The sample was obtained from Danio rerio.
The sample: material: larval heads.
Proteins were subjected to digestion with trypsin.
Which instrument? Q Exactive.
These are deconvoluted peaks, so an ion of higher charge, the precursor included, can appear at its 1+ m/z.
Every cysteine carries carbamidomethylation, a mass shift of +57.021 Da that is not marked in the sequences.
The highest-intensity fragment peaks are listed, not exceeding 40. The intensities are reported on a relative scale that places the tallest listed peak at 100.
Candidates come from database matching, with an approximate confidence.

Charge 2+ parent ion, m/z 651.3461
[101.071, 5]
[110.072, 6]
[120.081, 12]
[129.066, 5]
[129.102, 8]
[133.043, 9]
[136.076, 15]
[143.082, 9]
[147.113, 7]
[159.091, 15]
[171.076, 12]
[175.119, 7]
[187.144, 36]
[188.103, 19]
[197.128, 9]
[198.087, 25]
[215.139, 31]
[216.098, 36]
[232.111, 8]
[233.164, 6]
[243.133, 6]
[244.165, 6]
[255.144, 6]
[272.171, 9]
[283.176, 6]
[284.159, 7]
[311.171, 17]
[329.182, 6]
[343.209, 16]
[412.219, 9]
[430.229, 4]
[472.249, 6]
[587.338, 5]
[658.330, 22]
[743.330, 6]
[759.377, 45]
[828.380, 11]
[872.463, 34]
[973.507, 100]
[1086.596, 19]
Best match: NTITLTWEAPR
P(correct): 99%
PTMs: none; Elemental formula: C58H92N16O18; Precursor mass error: +0.1 ppm; Explained intensity: 76%; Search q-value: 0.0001; Species: Danio rerio; Measured neutral mass: 1300.678 Da; Order not fixed by the main ion series: N1-T2
Fragment matches: Imm-W (159.091) | y1 (175.119) | internal-TI-CO (187.144) | a2 (188.103) | internal-TI-H2O (197.128) | b2-H2O (198.087) | internal-TI (215.139) | b2 (216.098) | y2-NH3 (255.144) | y2 (272.171) | b3-H2O (311.171) | b3 (329.182) | y3 (343.209) | b4-H2O (412.219) | b4 (430.229) | y4 (472.249) | y5 (658.330) | y6 (759.377) | y7 (872.463) | y8 (973.507) | y9 (1086.596)